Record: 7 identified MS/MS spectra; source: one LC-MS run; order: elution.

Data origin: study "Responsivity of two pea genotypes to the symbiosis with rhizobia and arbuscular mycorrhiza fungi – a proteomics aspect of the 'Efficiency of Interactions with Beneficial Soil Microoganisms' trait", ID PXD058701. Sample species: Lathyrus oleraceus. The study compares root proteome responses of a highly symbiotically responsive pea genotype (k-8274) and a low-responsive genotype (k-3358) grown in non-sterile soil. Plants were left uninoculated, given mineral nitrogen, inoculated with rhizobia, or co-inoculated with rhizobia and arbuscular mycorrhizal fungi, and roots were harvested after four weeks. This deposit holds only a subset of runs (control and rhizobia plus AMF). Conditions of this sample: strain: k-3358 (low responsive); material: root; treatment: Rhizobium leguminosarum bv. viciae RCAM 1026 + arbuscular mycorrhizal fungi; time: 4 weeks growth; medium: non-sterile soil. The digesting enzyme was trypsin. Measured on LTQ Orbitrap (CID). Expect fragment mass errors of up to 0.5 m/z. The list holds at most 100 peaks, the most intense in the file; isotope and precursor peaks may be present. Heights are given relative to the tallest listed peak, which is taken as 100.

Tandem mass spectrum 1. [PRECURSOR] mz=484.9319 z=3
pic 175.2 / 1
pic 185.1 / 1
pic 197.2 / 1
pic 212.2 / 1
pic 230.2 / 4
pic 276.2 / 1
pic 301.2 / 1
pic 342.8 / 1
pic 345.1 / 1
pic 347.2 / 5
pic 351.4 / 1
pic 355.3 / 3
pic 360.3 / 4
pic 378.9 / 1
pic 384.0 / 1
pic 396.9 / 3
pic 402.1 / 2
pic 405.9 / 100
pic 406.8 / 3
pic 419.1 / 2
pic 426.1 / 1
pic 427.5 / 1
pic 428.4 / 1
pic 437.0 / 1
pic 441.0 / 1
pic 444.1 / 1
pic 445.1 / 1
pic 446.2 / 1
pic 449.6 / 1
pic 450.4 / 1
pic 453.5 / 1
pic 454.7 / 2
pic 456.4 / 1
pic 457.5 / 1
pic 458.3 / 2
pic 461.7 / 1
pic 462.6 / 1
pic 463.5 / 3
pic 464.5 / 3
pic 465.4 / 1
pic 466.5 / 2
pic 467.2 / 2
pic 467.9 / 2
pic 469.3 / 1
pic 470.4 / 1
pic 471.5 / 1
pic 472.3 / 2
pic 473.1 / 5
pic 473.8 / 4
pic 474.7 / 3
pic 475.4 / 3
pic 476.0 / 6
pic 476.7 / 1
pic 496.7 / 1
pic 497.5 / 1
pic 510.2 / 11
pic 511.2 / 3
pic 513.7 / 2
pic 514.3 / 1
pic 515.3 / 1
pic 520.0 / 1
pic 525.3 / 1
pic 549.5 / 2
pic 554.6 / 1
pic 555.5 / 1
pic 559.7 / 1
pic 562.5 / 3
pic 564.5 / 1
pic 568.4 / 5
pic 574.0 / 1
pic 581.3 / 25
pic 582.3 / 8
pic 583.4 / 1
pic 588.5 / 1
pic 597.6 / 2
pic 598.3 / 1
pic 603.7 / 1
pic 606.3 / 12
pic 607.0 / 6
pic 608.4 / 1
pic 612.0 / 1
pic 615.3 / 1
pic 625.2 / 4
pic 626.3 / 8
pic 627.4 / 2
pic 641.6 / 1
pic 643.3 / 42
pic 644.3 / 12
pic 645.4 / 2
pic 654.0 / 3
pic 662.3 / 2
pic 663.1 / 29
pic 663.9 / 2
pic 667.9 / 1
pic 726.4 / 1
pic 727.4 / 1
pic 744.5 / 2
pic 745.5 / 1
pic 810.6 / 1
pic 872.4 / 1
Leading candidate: KINATDTKAYATR, 0.99
Chemical formula: C62H105N19O21
Labelled peaks:
405.9 y7++
643.3 b6
663.1 y12++
581.3 y5
644.3 b6 M+1
606.3 y11++
510.2 y4
582.3 y5 M+1
347.2 y3
355.3 y6++
549.5 y10++

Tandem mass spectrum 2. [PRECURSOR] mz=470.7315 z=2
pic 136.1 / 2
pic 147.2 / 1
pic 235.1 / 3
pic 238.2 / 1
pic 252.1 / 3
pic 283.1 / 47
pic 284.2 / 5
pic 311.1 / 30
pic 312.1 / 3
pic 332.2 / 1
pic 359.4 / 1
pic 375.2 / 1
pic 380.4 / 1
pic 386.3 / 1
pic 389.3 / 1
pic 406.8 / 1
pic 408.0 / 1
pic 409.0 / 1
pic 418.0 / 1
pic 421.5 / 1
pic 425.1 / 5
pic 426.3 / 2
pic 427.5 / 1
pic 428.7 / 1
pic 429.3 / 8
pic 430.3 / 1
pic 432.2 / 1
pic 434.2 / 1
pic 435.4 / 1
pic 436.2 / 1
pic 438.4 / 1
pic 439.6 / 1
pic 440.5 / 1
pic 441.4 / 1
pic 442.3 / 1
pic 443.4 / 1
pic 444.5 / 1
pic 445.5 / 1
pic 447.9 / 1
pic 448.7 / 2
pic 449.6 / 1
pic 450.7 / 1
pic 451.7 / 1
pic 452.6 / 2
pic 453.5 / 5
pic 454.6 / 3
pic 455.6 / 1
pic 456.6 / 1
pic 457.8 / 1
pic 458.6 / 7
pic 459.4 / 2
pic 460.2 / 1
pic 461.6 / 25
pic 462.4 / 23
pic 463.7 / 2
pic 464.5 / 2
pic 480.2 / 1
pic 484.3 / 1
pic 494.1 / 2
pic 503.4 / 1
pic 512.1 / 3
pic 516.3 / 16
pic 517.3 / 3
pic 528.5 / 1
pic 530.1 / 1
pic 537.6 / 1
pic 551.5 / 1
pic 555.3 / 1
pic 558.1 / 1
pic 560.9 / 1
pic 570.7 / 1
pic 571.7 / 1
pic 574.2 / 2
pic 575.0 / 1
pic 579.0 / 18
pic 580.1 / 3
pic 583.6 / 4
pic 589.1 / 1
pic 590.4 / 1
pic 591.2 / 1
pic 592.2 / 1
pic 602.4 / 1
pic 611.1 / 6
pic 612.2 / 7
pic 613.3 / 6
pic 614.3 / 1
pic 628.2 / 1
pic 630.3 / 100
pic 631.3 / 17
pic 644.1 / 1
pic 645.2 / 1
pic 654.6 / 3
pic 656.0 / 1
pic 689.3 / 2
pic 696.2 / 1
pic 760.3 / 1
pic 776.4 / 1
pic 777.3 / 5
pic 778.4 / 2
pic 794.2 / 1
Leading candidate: YFNSPNAK, 0.98
Chemical formula: C43H61N11O13
Labelled peaks:
630.3 y6
283.1 a2
311.1 b2
461.6 p-H2O++
631.3 y6 M+1
516.3 y5
429.3 y4
612.2 y6-H2O
425.1 b3
512.1 b4
517.3 y5 M+1
430.3 y4 M+1

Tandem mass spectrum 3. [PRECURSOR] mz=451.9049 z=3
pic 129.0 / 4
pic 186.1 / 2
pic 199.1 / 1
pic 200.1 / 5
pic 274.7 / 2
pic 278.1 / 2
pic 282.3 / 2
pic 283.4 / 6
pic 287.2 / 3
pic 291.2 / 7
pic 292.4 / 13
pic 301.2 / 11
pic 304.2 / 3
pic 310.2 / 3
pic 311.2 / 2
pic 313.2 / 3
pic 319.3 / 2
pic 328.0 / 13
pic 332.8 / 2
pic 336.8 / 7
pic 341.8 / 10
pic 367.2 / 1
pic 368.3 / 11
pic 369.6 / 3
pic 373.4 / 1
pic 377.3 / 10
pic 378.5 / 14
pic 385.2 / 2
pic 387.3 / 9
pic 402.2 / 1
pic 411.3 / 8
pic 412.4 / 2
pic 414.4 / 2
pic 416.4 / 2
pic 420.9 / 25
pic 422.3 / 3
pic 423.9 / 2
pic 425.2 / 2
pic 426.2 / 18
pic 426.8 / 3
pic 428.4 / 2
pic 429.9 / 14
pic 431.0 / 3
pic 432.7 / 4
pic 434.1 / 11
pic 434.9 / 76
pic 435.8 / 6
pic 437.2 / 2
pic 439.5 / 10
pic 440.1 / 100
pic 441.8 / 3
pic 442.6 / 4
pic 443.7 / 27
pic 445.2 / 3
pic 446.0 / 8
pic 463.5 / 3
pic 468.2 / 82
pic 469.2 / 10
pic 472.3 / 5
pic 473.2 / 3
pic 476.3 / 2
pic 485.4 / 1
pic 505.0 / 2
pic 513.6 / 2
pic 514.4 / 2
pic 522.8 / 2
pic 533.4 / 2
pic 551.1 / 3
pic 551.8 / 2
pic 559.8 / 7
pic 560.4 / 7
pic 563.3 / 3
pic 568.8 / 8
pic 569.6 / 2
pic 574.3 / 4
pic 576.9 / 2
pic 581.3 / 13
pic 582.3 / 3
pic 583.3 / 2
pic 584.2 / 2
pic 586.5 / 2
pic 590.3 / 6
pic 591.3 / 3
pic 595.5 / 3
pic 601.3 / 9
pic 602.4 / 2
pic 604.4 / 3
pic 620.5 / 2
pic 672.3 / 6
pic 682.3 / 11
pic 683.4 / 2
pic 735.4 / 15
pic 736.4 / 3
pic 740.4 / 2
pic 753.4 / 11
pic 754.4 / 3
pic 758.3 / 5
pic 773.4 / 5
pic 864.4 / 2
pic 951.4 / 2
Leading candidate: AKANSEATLGTYK, 0.99
Chemical formula: C58H96N16O21
Labelled peaks:
468.2 y4
434.9 b9-H2O++
443.7 b9++
735.4 y7-H2O
581.3 y5
682.3 y6
368.3 y7-H2O++ or b4-NH3
753.4 y7
301.2 b6++
377.3 y7++
469.2 y4 M+1
341.8 y6++
387.3 b8++
601.3 b6
568.8 y11-H2O++
411.3 y3
446.0 p-H2O+++
336.8 b7++
672.3 b7
773.4 b8
200.1 b2
563.3 y5-H2O
604.4 b12++
754.4 y7 M+1
736.4 y7-H2O M+1
441.8 y8++
310.2 y2
582.3 y5 M+1
385.2 b4
951.4 y9-H2O
683.4 y6 M+1
412.4 y3 M+1
602.4 b6 M+1

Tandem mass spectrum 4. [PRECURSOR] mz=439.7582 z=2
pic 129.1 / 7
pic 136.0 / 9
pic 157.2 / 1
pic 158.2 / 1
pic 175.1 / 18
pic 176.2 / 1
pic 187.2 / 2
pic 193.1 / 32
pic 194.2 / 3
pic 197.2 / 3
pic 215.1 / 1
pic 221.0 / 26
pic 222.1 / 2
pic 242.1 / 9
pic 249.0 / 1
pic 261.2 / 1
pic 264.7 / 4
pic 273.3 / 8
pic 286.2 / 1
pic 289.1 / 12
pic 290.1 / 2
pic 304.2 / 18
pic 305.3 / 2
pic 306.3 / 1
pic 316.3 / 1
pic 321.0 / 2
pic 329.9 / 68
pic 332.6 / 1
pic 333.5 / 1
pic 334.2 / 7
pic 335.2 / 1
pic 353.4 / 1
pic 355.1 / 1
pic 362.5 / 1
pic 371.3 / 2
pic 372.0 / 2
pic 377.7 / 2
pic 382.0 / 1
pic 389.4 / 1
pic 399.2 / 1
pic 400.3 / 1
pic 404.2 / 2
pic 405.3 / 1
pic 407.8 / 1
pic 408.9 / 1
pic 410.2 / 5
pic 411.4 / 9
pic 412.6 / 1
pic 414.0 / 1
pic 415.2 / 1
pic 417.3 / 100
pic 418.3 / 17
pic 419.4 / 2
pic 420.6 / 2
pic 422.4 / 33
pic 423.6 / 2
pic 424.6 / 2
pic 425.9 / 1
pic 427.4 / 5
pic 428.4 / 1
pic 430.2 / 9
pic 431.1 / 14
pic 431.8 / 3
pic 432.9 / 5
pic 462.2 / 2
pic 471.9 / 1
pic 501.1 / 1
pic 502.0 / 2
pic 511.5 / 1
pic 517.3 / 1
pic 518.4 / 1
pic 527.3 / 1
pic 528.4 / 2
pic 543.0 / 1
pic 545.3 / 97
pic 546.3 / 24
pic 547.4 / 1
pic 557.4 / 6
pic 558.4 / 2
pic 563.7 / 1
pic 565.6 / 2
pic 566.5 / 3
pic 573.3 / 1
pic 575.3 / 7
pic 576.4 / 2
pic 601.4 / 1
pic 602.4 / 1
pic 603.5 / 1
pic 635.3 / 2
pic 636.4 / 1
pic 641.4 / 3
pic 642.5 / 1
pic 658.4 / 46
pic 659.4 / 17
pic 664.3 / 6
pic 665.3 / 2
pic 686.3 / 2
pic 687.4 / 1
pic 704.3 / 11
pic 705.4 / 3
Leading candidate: GYLKIER, 0.99
Chemical formula: C40H67N11O11
Labelled peaks:
417.3 y3
545.3 y4
329.9 y5++
658.4 y5
193.1 a2
221.0 b2
546.3 y4 M+1
304.2 y2
175.1 y1
418.3 y3 M+1
659.4 y5 M+1
704.3 b6
136.0 immonium Y
411.4 y6++
273.3 y4++
575.3 b5
334.2 b3
557.4 b5-H2O
705.4 b6 M+1
641.4 y5-NH3
576.4 b5 M+1
686.3 b6-H2O
528.4 y4-NH3
462.2 b4
558.4 b5-H2O M+1
642.5 y5-NH3 M+1

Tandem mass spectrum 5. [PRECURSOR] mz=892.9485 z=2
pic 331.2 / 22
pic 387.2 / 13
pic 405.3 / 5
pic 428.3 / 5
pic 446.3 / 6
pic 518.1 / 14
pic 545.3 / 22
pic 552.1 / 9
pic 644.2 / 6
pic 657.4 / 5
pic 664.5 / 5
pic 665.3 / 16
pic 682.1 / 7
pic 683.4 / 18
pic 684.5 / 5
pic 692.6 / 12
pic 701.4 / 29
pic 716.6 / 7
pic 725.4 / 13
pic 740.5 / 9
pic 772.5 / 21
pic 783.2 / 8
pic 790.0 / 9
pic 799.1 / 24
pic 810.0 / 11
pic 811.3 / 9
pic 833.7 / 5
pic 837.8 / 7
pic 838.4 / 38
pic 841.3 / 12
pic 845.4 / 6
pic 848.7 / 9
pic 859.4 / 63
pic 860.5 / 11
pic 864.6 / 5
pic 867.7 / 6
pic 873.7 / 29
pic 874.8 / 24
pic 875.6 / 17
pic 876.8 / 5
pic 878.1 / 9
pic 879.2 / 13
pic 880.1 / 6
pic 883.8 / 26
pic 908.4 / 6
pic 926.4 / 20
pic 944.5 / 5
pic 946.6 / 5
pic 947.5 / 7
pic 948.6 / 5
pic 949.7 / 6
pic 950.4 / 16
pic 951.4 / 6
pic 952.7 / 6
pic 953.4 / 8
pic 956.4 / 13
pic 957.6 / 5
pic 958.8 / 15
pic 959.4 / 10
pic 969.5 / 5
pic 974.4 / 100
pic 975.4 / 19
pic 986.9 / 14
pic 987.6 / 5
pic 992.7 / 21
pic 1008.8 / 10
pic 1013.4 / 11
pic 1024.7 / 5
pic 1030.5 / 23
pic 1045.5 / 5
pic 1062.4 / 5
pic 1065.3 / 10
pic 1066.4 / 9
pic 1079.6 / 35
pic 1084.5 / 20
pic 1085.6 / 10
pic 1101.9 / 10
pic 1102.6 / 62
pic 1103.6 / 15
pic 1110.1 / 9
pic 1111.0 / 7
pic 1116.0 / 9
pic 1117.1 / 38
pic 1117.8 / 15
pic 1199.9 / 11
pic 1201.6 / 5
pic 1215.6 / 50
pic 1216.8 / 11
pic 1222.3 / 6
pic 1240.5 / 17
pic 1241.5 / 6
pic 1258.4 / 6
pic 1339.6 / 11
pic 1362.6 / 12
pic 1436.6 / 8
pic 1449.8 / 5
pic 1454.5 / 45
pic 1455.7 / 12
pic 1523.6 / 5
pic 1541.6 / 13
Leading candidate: GMFSFLKDSAGVVDSPK, 0.99
Chemical formula: C80H125N19O25S
Labelled peaks:
974.4 y10
859.4 y9
1102.6 y11
1215.6 y12
1454.5 b14
701.4 y7
883.8 p-H2O++
799.1 y15++
545.3 y5
331.2 y3
772.5 y8
926.4 b8
1084.5 b10
975.4 y10 M+1
683.4 b6 or y7-H2O
1240.5 b12
665.3 b6-H2O
1103.6 y11 M+1
956.4 y10-H2O
725.4 y14++
1541.6 b15
1455.7 b14 M+1
1362.6 y13
1216.8 y12 M+1
1339.6 b13
1013.4 b9
860.5 y9 M+1
552.1 b5-H2O or y11++
811.3 b7
1436.6 b14-H2O
682.1 y13++
644.2 y6
446.3 y4
908.4 b8-H2O
1241.5 b12 M+1
957.6 y10-H2O M+1
864.6 y16++
1523.6 b15-H2O
428.3 y4-H2O
1449.8 y14

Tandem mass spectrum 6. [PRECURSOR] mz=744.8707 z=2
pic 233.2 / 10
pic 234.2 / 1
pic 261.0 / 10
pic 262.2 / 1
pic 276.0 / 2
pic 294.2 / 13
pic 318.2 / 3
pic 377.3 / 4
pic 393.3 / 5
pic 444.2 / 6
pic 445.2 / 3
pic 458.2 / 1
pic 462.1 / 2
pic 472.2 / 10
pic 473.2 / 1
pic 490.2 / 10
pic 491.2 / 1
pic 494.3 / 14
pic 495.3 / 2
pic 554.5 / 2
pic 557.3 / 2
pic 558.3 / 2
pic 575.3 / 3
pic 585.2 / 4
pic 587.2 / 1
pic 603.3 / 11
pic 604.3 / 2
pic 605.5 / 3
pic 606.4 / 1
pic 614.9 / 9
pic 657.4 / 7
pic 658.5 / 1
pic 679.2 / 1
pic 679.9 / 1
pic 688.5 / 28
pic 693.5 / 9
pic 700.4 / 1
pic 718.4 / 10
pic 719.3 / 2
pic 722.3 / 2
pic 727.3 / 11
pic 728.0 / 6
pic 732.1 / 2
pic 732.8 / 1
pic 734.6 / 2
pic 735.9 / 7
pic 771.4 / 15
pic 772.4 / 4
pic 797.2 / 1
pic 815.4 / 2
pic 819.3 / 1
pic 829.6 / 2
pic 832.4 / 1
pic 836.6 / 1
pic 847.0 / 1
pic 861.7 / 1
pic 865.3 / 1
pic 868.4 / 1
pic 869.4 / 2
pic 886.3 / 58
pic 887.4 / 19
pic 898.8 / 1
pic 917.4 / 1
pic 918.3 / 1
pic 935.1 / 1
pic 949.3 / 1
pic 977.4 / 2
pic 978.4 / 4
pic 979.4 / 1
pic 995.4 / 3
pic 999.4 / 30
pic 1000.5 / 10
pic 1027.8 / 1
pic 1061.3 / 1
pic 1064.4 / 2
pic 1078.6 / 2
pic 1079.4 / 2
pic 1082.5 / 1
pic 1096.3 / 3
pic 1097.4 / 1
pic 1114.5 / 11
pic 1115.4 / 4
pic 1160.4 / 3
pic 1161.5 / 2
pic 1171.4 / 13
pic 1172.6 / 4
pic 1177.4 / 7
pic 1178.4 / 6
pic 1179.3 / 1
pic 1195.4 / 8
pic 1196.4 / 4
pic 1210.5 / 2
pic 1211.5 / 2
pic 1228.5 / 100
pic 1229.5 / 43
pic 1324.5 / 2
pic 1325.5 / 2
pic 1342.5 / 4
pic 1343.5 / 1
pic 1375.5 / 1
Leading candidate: LFGGDIDNYTVFK, 0.99
Chemical formula: C70H101N15O21
Labelled peaks:
1228.5 y11
886.3 y7
1229.5 y11 M+1
999.4 y8
688.5 y12++
887.4 y7 M+1
771.4 y6
494.3 y4
294.2 y2
1171.4 y10
603.3 b6
1114.5 y9
1000.5 y8 M+1
490.2 b5
261.0 b2
472.2 b5-H2O
233.2 a2
718.4 b7
614.9 y11++
1195.4 b11
735.9 p-H2O++
657.4 y5
1177.4 b11-H2O
393.3 y3
1196.4 b11 M+1
772.4 y6 M+1
1172.6 y10 M+1
1115.4 y9 M+1
978.4 b9-NH3
585.2 b6-H2O
1342.5 b12
575.3 a6
995.4 b9
318.2 b3
815.4 b8-NH3
1210.5 y11-H2O
1325.5 b12-NH3
1079.4 b10-NH3
977.4 b9-H2O
604.3 b6 M+1
462.1 a5
719.3 b7 M+1
495.3 y4 M+1
491.2 b5 M+1
979.4 b9-NH3 M+1
658.5 y5 M+1
1343.5 b12 M+1
473.2 b5-H2O M+1

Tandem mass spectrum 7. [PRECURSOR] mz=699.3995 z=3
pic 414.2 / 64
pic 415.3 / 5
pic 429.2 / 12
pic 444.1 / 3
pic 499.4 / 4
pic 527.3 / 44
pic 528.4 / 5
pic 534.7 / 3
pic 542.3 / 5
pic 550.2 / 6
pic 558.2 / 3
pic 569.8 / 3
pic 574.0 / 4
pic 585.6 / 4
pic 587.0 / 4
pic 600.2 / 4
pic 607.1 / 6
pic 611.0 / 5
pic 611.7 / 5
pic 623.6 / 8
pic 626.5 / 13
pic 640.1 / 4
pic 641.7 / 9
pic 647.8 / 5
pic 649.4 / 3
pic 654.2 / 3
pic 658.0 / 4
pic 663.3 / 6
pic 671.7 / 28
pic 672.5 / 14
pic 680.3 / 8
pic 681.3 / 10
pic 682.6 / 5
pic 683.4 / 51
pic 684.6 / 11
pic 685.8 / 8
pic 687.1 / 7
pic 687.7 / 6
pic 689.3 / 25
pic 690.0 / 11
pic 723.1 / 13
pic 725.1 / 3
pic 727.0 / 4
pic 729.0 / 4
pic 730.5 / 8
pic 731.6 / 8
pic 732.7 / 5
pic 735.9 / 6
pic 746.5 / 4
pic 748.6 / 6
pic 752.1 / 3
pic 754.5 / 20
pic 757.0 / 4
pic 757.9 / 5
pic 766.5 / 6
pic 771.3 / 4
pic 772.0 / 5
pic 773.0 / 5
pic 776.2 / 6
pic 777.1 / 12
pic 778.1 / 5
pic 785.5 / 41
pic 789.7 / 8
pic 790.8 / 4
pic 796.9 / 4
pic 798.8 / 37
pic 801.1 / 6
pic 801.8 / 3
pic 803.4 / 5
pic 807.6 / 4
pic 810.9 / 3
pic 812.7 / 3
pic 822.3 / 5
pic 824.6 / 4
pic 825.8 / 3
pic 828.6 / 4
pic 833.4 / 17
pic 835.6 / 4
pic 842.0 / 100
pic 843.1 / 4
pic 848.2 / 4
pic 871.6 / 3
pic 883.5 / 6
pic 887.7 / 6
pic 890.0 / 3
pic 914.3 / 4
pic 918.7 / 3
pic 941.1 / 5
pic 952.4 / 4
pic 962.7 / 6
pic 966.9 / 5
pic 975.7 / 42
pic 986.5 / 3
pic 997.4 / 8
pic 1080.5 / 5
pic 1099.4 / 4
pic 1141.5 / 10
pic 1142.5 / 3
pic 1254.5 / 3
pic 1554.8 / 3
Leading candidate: TAAGKPFVDVLNEAGVLPGIK, 0.98
Chemical formula: C96H158N24O28
Labelled peaks:
842.0 b17++
414.2 y4
683.4 y7
527.3 y5
975.7 b20++
785.5 b16++
671.7 b13++
754.5 y8
833.4 b17-NH3++ or b17-H2O++
626.5 y6
429.2 b5
777.1 y15-H2O++ or b16-NH3++
684.6 y7 M+1
997.4 y10
735.9 b15++
883.5 y9
528.4 y5 M+1
415.3 y4 M+1
499.4 y10++
986.5 b10